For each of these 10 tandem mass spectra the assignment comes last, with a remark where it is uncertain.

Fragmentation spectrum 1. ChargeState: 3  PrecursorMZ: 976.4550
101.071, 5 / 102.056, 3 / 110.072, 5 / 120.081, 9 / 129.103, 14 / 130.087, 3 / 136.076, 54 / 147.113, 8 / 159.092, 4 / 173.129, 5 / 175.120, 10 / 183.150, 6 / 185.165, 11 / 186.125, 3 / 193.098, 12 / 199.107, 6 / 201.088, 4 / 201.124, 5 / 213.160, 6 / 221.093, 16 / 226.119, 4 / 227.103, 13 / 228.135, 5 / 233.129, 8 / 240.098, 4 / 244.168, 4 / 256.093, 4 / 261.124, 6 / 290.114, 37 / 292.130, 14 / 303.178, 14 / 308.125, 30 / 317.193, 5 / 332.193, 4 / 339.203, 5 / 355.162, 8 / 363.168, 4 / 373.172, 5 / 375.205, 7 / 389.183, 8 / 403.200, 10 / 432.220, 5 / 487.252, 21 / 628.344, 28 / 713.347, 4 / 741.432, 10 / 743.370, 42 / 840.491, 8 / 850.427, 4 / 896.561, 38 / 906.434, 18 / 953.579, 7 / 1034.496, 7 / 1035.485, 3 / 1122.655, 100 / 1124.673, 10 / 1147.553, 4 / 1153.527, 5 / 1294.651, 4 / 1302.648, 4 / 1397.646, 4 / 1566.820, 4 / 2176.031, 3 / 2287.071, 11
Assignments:
101.071 → a2
102.056 → Imm-E
120.081 → Imm-F
136.076 → Imm-Y
175.120 → y1
292.130 → b3
317.193 → y3
363.168 → b4
389.183 → internal-QYP
432.220 → y4
743.370 → y7
906.434 → y8
1034.496 → y9
1294.651 → y11
2176.031 → y18
2287.071 → y19-H2O
Call: AGYAEQEEYANFKEFLQYPVDDAAR via the M+3 peak (strong, 85%) or none of these (very weak, 15%)
Modifications: none
Elemental formula: C132H186N32O44
Theoretical neutral mass: 2923.3301 Da

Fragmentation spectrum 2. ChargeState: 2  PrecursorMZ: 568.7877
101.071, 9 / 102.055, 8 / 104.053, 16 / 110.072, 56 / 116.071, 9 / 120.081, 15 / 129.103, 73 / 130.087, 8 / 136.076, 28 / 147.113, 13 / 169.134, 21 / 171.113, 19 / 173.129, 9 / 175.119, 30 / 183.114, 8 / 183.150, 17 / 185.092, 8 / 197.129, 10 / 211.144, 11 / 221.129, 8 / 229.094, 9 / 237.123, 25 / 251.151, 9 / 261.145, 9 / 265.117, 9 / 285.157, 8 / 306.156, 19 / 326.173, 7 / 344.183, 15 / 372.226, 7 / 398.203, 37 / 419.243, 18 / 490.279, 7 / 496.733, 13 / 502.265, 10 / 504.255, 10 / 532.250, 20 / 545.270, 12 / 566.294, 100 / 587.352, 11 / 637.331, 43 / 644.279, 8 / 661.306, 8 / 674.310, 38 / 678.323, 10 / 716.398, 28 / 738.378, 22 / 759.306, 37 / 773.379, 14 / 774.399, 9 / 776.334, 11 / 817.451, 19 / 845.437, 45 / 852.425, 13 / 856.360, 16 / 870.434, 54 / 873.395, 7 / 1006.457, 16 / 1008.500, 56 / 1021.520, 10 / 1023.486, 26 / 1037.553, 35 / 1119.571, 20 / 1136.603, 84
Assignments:
102.055 → Imm-E
110.072 → Imm-H
171.113 → b2
261.145 → y2
285.157 → b3
306.156 → internal-PAH
398.203 → y3
419.243 → internal-PAHL
566.294 → y5
637.331 → y6
738.378 → y7
852.425 → y8
1006.457 → y10-NH3
1023.486 → y10
Call: IGNNTAPAHLE (moderate, 75%) or none of these (very weak, 25%)

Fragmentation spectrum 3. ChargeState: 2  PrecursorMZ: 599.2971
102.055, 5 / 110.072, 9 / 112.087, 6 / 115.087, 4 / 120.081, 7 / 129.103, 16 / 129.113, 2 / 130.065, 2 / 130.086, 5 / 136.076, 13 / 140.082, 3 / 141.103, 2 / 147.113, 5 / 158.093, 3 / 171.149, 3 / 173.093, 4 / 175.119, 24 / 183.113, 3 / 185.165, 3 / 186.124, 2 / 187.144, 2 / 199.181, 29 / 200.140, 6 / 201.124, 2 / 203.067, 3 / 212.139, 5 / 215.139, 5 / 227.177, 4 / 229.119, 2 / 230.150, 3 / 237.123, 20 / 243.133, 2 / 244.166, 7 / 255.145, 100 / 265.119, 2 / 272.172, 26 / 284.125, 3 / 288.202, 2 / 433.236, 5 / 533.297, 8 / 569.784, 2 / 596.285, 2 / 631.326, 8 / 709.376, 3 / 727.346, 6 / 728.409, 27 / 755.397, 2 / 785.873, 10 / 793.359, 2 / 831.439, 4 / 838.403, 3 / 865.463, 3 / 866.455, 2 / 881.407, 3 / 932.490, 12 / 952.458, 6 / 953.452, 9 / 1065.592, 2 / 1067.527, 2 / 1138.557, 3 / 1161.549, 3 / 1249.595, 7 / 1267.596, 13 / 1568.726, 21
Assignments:
129.103 → y1-H2O
130.086 → y1-NH3
136.076 → Imm-Y
147.113 → y1
237.123 → a2
244.166 → y2
265.119 → b2
631.326 → y6
831.439 → y8
932.490 → y9
953.452 → b9
Call: TYTSIGC(+57.02)VAPK via the M+1 peak (weak, 55%) or none of these (weak, 45%)

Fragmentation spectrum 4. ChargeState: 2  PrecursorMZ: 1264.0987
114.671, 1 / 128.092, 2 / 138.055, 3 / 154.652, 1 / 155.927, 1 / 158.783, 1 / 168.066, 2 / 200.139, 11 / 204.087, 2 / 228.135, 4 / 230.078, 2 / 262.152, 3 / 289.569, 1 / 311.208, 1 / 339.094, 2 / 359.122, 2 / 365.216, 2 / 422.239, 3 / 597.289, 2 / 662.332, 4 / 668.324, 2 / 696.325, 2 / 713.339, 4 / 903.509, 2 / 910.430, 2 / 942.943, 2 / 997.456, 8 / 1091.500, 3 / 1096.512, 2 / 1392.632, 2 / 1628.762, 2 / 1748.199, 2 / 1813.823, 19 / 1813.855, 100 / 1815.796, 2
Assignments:
200.139 → internal-VQ-CO
228.135 → internal-VQ
230.078 → b2
359.122 → b3
365.216 → internal-APPV
422.239 → internal-PPVQ
662.332 → y5
696.325 → b7-NH3
713.339 → b7
942.943 → y16 2+
1091.500 → y9
1392.632 → y11
1813.855 → y15
Call: DNELGLAPPVQWDLNSDQEVMR via the M+1 peak (strong, 90%)
Modifications: none
Elemental formula: C108H168N30O38S
Theoretical neutral mass: 2525.1857 Da

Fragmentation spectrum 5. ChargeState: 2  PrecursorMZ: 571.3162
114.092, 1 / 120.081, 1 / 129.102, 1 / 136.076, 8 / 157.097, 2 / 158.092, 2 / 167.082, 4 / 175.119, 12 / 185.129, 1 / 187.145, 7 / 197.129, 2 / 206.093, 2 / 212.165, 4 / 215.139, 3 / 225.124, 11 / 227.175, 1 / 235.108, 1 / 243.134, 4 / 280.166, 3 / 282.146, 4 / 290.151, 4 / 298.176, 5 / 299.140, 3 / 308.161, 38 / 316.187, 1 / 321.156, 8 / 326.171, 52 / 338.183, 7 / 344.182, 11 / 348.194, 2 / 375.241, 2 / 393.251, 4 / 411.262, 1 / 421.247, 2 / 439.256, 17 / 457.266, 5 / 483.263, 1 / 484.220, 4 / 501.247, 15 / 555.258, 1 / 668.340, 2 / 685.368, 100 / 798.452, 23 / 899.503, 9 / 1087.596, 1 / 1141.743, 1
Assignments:
114.092 → a1
136.076 → Imm-Y
158.092 → y1-NH3
175.119 → y1
185.129 → internal-LA
215.139 → a2
225.124 → b2-H2O
227.175 → internal-IL
235.108 → internal-AY
243.134 → b2
316.187 → a3
321.156 → y2-NH3
326.171 → b3-H2O
338.183 → y2
344.182 → b3
348.194 → internal-LAY
439.256 → b4-H2O
457.266 → b4
484.220 → y3-NH3
501.247 → y3
555.258 → y4-NH3
668.340 → y5-NH3
685.368 → y5
798.452 → y6
899.503 → y7
Call: (+27.99)-LTTILAYYR (strong, 90%)
Modifications: formylation on the N-terminus
Elemental formula: C54H84N12O15
Theoretical neutral mass: 1140.6179 Da

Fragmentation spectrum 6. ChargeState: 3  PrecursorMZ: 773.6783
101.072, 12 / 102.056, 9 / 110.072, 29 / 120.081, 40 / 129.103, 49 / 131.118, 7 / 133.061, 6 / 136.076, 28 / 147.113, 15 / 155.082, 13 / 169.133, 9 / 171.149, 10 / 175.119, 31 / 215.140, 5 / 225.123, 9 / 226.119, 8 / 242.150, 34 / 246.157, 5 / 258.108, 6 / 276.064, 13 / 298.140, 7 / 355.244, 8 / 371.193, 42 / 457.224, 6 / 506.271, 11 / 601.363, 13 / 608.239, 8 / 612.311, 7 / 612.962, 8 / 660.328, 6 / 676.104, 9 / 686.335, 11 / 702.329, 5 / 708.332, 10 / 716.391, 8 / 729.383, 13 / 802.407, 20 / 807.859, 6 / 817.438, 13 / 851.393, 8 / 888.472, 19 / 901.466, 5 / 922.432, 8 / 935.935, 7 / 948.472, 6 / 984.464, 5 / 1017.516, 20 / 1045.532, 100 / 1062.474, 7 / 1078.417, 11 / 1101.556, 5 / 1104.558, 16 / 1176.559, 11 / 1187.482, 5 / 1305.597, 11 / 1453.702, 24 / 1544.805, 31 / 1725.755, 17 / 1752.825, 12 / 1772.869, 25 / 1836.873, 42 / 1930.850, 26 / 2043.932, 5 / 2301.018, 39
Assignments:
101.072 → Imm-Q
102.056 → Imm-E
110.072 → Imm-H
120.081 → Imm-F
175.119 → y1
601.363 → y5
608.239 → b10 2+
612.311 → y11-H2O 2+
702.329 → y18 3+
716.391 → y6
807.859 → y14 2+
817.438 → y7
888.472 → y8
935.935 → y16 2+
1017.516 → y9
1078.417 → b9
1104.558 → y10
1725.755 → y15-NH3
Call: C(+39.99)ASFKQEEDHSEATDALLER (moderate, 70%) or none of these (very weak, 30%)

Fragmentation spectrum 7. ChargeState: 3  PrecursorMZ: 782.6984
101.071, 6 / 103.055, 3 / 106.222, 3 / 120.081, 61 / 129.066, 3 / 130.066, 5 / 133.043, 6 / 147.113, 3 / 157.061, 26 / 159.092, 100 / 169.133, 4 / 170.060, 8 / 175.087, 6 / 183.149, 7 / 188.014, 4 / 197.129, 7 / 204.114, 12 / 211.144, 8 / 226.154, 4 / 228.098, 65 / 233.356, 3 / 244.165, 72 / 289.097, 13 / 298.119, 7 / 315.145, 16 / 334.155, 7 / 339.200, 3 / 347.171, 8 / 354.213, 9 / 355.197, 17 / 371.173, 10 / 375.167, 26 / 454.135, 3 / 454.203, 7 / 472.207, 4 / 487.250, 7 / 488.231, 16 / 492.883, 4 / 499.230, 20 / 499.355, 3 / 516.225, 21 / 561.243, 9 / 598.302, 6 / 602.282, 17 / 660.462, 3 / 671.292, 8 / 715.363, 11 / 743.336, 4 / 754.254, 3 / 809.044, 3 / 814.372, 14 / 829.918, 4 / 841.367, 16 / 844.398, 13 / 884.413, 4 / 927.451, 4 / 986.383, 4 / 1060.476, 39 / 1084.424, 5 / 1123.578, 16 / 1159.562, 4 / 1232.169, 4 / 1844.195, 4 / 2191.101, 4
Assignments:
101.071 → Imm-Q
120.081 → Imm-F
129.066 → a1
133.043 → Imm-C(cam)
147.113 → y1
157.061 → b1
159.092 → Imm-W
183.149 → internal-PL-CO
211.144 → internal-PL
226.154 → y2-H2O
228.098 → b2
244.165 → y2
289.097 → internal-C(+57.02)Q
315.145 → internal-WQ
334.155 → internal-FW
339.200 → internal-QPL
347.171 → a3
354.213 → y3-H2O
355.197 → y3-NH3
371.173 → internal-PLC(+57.02)
375.167 → b3
472.207 → internal-LDDQ
487.250 → y4
499.230 → internal-QPLC(+57.02)
561.243 → b4
598.302 → internal-PLC(+57.02)QV
602.282 → y5
671.292 → b5-H2O
715.363 → y6
844.398 → y7
884.413 → y15-H2O 2+
1060.476 → y9
1159.562 → y10
Call: (+27.99)-QAFWQPLC(+57.02)QVSEELDDQPK (strong, 90%)
Modifications: formylation on the N-terminus and carbamidomethylation on C8
Elemental formula: C103H152N26O35S
Theoretical neutral mass: 2345.0634 Da

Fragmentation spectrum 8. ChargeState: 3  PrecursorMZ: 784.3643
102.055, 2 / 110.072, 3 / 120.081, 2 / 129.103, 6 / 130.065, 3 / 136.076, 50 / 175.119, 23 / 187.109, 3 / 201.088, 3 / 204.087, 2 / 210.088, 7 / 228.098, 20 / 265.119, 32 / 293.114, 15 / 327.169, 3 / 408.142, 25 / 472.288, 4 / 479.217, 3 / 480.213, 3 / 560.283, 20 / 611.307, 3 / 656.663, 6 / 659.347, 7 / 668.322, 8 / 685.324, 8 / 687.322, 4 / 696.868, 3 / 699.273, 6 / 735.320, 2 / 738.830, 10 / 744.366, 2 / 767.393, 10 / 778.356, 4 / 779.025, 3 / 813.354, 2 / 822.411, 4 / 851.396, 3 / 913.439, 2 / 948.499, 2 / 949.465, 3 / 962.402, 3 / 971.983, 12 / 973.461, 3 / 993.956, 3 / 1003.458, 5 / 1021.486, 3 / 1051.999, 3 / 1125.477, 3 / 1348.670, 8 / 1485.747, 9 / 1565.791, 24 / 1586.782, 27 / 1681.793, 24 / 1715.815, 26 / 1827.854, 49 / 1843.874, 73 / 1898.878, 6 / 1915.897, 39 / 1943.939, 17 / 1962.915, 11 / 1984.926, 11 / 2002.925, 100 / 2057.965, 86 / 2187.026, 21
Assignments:
102.055 → Imm-E
110.072 → Imm-H
136.076 → Imm-Y
175.119 → y1
265.119 → a2
293.114 → b2
408.142 → b3
778.356 → parent-NH3 3+
913.439 → y15-H2O 2+
948.499 → y8
971.983 → y16 2+
1348.670 → y11
1485.747 → y12
1586.782 → y13
1715.815 → y14
1843.874 → y15
2057.965 → y17
2187.026 → y18
Call: YEDVQETHRDEC(+57.02)TNLATIR via the M+1 peak (very strong, 99%)
Modifications: carbamidomethylation on C12
Elemental formula: C96H152N30O37S
Theoretical neutral mass: 2349.0655 Da

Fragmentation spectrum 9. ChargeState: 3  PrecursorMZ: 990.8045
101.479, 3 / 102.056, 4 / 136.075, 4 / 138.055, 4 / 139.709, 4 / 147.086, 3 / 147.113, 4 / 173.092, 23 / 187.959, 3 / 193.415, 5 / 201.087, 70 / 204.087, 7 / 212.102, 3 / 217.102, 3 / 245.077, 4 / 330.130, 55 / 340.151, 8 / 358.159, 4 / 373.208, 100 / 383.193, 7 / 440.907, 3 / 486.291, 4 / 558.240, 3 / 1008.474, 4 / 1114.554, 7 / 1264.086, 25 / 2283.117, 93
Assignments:
102.056 → Imm-E
147.113 → y1
173.092 → a2
201.087 → b2
245.077 → internal-DE
330.130 → b3
340.151 → internal-ELD-H2O
358.159 → internal-ELD
373.208 → y3
383.193 → internal-PVAD
486.291 → y4
558.240 → b5
1114.554 → y10
2283.117 → y21
Call: AEELDEPVADTEVAEKEPTDSEVIPEK via the M+1 peak (strong, 90%)
Modifications: none
Elemental formula: C126H201N29O53
Theoretical neutral mass: 2968.3925 Da

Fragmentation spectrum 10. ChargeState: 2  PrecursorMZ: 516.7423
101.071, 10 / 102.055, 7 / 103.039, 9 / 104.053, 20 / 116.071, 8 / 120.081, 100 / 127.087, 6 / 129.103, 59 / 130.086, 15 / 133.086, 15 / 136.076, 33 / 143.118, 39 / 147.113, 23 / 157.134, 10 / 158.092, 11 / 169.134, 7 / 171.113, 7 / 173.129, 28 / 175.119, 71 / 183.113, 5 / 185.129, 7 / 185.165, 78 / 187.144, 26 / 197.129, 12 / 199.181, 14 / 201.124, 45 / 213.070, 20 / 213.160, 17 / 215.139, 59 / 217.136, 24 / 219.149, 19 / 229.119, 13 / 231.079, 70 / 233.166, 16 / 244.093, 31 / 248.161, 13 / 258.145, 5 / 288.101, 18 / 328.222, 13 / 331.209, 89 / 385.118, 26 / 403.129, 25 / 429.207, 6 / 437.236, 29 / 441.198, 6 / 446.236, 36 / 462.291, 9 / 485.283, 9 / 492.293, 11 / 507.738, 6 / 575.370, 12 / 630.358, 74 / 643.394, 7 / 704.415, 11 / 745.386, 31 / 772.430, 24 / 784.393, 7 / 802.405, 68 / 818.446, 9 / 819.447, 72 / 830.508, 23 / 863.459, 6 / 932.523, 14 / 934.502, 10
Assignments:
104.053 → Imm-M
158.092 → y1-NH3
175.119 → y1
213.070 → b2-H2O
231.079 → b2
244.093 → internal-AGD
288.101 → b3
331.209 → y3
385.118 → b4-H2O
403.129 → b4
429.207 → y4-NH3
446.236 → y4
507.738 → parent-H2O 2+
630.358 → y6
745.386 → y7
784.393 → y8-H2O
802.405 → y8
Call: (+27.99)-MAGDLADGVR (weak, 50%) or none of these (weak, 50%)

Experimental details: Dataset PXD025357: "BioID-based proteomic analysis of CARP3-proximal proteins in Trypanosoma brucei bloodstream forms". The sample was obtained from Trypanosoma brucei. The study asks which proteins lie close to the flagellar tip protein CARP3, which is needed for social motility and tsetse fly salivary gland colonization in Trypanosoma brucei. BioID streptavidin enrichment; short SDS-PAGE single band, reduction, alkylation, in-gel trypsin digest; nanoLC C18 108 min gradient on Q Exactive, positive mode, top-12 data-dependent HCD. Enzymatic digestion was performed using trypsin. Instrument for these spectra: Q Exactive. Fragment peaks have been charge-reduced to 1+ wherever their charge could be determined.